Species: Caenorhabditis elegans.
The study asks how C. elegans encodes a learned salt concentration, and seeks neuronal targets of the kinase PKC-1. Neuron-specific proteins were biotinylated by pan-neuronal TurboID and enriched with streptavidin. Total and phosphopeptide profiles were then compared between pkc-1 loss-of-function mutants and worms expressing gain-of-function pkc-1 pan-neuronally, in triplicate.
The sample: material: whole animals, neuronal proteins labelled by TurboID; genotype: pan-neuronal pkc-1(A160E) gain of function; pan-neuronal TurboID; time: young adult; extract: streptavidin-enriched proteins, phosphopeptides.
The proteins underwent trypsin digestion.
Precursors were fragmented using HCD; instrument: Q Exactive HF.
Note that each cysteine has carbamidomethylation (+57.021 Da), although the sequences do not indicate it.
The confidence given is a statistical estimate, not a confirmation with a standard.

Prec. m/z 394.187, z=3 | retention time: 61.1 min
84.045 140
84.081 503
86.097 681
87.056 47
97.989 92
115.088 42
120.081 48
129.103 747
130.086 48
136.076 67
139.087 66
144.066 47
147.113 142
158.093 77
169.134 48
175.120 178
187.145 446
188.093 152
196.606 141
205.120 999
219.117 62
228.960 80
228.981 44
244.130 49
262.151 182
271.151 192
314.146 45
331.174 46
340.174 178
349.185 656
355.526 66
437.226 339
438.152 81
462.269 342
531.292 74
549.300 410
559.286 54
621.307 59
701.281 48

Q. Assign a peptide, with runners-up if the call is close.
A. NRS[Phospho]PPSLSSR, 99%

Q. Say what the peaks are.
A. 175.120 -> y1 +R, 262.151 -> y2 +S, 349.185 -> y3 +S, 462.269 -> y4 +L, 549.300 -> y5 +S, 271.151 -> b2 +NR, 438.152 -> b3 +S[Phospho], 158.093 -> y1-NH3, 331.174 -> y3-H2O, 531.292 -> y5-H2O, 340.174 -> b3-H3PO4, 437.226 -> b4-H3PO4, 219.117 -> b4-H3PO4++, 621.307 -> b6-H3PO4, 701.281 -> b6-H2O, 87.056 -> a1, 86.097 -> Imm-L/I

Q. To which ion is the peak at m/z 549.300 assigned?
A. m/z 549.300 = y5; the last 5 residues (SLSSR), charge 1+.